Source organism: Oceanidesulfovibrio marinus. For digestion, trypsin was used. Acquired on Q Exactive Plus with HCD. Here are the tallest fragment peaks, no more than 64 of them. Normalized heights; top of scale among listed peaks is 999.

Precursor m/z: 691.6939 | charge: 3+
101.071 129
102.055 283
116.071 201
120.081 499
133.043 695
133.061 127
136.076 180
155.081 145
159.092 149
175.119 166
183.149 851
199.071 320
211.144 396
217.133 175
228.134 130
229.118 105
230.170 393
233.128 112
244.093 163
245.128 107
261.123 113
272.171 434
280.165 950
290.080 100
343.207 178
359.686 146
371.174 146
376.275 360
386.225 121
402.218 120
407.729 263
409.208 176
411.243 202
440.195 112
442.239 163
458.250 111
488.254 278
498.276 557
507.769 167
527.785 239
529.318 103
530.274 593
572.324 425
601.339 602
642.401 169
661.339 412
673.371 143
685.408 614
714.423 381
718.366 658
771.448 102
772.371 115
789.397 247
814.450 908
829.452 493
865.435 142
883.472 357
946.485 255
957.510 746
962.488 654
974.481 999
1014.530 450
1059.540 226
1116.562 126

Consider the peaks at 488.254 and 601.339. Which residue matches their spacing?
The residue matching the gap of 113.085 is leucine or isoleucine (L/I), residue mass 113.084.

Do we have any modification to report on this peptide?
Reportable modification: yes; a TMT 6/10/11-plex tag on the N-terminus.

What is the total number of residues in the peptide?
It contains 15 residues.

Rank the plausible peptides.
[+229.1629]-EELLDQGPPFPYWPR - 0.99

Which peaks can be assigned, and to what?
101.071 imm Q
102.055 imm E
120.081 imm F
136.076 imm Y
159.092 imm W
175.119 y1
230.170 intact tag
272.171 y2
359.686 y5^2
458.250 y3
488.254 b2
530.274 y8^2
601.339 b3
714.423 b4
718.366 y5
829.452 b5
865.435 y6
957.510 b6
962.488 y7
1014.530 b7
1059.540 y8
1116.562 y9

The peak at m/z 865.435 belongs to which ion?
m/z: 865.435 | Ion: y6 | Description: the last 6 residues (FPYWPR), charge 1+

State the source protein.
histidine kinase (E8L03_00315, A0ABX6NB41), residues 220 to 234; the same sequence is also encoded elsewhere (other genes: 1).

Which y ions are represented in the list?
y1, y2, y3, y5, y6, y7, y8 and y9.

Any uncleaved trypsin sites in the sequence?
There are none.